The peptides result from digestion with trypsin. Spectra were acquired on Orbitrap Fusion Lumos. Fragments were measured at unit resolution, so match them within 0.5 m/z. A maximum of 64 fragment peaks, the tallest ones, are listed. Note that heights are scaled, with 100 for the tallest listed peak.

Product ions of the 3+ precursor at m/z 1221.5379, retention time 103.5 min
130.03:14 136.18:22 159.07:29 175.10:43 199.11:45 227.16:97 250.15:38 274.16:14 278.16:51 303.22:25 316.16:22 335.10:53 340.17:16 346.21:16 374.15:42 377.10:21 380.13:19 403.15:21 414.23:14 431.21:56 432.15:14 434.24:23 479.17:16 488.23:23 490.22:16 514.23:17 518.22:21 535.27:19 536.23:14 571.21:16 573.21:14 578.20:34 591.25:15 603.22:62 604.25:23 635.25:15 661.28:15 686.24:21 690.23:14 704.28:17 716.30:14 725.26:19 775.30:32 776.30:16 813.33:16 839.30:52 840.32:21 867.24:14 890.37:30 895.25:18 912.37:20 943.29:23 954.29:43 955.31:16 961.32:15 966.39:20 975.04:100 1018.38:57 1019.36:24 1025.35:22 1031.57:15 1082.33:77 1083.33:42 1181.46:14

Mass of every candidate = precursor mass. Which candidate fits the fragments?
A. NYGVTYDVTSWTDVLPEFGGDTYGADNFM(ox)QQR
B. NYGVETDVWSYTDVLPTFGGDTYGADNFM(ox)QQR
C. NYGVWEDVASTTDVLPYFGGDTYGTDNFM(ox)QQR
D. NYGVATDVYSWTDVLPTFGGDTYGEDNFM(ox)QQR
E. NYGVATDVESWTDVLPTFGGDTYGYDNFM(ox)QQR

Answer: A
Matched b and y ions: 17 for A, 14 for B, 11 for C, 13 for D and 10 for E.

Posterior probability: 99%
Peak identities:
175.10,y1
303.22,y2
431.21,y3
578.20,y4
725.26,y5
839.30,y6
954.29,y7
1025.35,y8
1082.33,y9
975.04,y17^2
1031.57,y18^2
278.16,b2
335.10,b3
434.24,b4
535.27,b5
813.33,b7
912.37,b8
414.23,y3-NH3
518.22,b5-NH3
250.15,a2
136.18,immonium Y
159.07,immonium W
432.15,y3 iso1
840.32,y6 iso1
955.31,y7 iso1
1083.33,y9 iso1